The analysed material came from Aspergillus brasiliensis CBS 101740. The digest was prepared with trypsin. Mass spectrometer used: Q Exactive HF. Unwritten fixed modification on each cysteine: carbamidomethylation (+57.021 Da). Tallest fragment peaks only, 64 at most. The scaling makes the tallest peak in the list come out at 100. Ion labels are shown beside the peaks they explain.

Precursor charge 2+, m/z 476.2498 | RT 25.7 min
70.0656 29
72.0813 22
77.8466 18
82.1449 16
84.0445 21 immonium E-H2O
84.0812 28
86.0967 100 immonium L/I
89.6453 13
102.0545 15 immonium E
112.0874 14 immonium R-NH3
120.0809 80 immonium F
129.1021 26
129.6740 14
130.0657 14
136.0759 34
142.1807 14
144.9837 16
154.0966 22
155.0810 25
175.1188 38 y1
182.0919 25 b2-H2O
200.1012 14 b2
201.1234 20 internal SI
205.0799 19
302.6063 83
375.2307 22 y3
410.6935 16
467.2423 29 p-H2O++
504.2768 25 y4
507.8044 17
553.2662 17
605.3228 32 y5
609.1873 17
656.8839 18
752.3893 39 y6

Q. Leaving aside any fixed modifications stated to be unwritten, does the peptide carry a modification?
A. No reportable modification.

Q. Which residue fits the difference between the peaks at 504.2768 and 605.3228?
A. Observed difference: 101.0460. Matching residue: threonine (T). Residue mass: 101.0477.

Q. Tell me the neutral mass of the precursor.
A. It comes to 950.485 Da, via (m/z − 1.00728) × 2.

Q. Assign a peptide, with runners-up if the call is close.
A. QAFTESIR
Confidence in the match: 99%
Other possibilities: none close

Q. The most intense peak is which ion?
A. The peak at m/z 86.0967 is the ion immonium L/I, which here means the immonium ion of leucine or isoleucine.